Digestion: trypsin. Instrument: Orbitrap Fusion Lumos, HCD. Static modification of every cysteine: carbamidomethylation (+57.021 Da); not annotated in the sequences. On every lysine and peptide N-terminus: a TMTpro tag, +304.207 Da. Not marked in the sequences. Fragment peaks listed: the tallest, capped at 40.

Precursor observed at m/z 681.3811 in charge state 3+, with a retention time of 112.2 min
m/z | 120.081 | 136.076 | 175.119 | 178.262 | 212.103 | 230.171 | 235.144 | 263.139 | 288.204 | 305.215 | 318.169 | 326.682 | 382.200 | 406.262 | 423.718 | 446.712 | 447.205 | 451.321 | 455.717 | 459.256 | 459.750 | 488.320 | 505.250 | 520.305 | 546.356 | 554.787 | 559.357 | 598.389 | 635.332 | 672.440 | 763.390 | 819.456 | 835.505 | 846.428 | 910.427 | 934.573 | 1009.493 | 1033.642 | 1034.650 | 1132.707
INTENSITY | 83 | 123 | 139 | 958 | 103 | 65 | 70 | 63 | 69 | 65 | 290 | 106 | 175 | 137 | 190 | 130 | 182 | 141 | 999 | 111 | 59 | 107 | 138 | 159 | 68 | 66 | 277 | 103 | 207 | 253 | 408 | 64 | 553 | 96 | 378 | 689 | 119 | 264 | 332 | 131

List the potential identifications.
TNDQM(+15.99)VVVYLASLIR
Match confidence: 0.99

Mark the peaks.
{"immonium Y": 136.076, "y1": 175.119, "internal VY-CO": 235.144, "internal VY": 263.139, "y2": 288.204, "whole tag": 305.215, "b1": 406.262, "y4": 488.320, "b2": 520.305, "y5": 559.357, "b3": 635.332, "y6": 672.440, "b4": 763.390, "y7": 835.505, "b5-CH4SO": 846.428, "b5": 910.427, "y8": 934.573, "b6": 1009.493, "y9": 1033.642, "y9 isotope": 1034.650, "y10": 1132.707}